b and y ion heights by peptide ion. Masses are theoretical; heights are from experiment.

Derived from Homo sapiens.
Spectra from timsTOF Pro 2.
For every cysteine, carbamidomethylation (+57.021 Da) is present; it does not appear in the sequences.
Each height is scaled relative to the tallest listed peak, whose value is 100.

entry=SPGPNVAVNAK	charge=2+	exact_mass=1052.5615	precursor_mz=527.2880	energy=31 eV
# m/z|Rel. Int. (%)|annotation
218.150|24|y2
242.114|13|b3
332.193|59|y3
339.166|6|b4
431.261|100|y4
453.209|29|b5
502.298|76|y5
552.278|6|b6
601.367|69|y6
623.315|38|b7
715.410|30|y7
722.383|37|b8
812.462|38|y8
836.426|8|b9
869.484|29|y9
966.537|23|y10

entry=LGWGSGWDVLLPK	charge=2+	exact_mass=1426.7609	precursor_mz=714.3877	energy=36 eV
# m/z|Rel. Int. (%)|annotation
244.166|75|y2
357.192|90|b3
357.250|83|y3
414.214|41|b4
470.334|22|y4
501.246|41|b5
558.267|47|b6
569.402|97|y5
684.429|59|y6
859.373|83|b8
870.508|41|y7
927.530|25|y8
1014.562|85|y9
1071.526|100|b10
1071.583|17|y10
1314.684|41|y12

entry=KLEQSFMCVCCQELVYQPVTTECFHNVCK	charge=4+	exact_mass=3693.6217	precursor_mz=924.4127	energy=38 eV
# m/z|Rel. Int. (%)|annotation
371.229|42|b3
562.267|16|b9(2+)
648.279|15|y10(2+)
746.340|64|y12(2+)
850.849|45|b13(2+)
864.428|15|b7
891.901|63|y14(2+)
907.391|94|b14(2+)
941.435|94|y15(2+)
956.925|100|b15(2+)
964.413|37|y7
997.977|61|y16(2+)
1123.527|45|b9
1126.527|45|y18(2+)
1151.012|75|b18(2+)
1283.558|60|b10
1491.672|15|y12
1619.730|19|y13

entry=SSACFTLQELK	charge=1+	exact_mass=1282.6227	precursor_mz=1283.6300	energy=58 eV
# m/z|Rel. Int. (%)|annotation
517.298|12|y4
553.208|28|b5
630.382|15|y5
654.255|12|b6
731.430|100|y6
767.339|43|b7
878.498|34|y7
895.398|29|b8
1024.440|15|b9
1038.529|12|y8
1109.566|12|y9
1137.525|52|b10

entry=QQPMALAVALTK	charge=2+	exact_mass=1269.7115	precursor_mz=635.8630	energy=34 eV
# m/z|Rel. Int. (%)|annotation
248.160|38|y2
361.245|31|y3
432.282|90|y4
531.350|83|y5
602.387|100|y6
715.471|51|y7
786.508|47|y8
917.549|27|y9
1014.602|43|y10

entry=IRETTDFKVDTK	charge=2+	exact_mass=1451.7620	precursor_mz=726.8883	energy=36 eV
# m/z|Rel. Int. (%)|annotation
248.160|40|y2
363.187|100|y3
462.256|41|y4
590.351|31|y5
601.330|36|b5
716.357|58|b6
737.419|26|y6
863.426|33|b7
953.494|38|y8
991.521|45|b8
1054.542|8|y9
1090.589|11|b9
1205.616|44|b10

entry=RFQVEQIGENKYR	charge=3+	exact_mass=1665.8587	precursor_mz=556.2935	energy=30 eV
# m/z|Rel. Int. (%)|annotation
304.177|13|b2
338.182|55|y2
383.696|20|y6(2+)
432.235|43|b3
440.238|11|y7(2+)
466.277|30|y3
531.304|59|b4
580.320|57|y4
618.323|10|y10(2+)
660.346|75|b5
709.363|24|y5
766.384|100|y6
788.405|28|b6
879.468|34|y7
901.489|5|b7
958.510|53|b8
1007.527|38|y8
1087.553|10|b9